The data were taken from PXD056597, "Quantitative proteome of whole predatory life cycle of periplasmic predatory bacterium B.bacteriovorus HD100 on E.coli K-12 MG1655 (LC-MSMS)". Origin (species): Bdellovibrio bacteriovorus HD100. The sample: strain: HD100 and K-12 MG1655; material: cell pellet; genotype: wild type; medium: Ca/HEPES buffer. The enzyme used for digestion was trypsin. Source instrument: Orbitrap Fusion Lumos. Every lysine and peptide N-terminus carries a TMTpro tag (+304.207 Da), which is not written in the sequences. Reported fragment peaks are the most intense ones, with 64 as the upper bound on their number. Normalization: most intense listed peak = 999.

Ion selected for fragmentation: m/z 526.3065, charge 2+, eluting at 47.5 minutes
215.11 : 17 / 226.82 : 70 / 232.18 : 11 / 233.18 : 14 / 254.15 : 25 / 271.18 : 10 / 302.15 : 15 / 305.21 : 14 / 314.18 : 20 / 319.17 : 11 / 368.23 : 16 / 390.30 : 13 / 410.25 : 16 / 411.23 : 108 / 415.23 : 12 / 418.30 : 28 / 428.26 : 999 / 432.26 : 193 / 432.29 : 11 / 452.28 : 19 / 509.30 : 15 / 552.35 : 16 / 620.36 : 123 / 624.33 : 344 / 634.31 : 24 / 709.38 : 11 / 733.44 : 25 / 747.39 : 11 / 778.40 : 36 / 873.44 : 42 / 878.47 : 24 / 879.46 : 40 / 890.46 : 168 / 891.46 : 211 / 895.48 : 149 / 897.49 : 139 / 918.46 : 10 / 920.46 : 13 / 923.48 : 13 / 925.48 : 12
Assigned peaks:
319.17	y(3)+
432.26	y(4)+
634.31	y(6)+
418.30	b(1)+
620.36	b(3)+
733.44	b(4)+
215.11	y(2)-NH3+
302.15	y(3)-NH3+
415.23	y(4)-NH3+
390.30	a(1)+
305.21	tag ion
Peptide matches: {"ISDLSGR": 0.80}
Observed mass: 1050.598 Da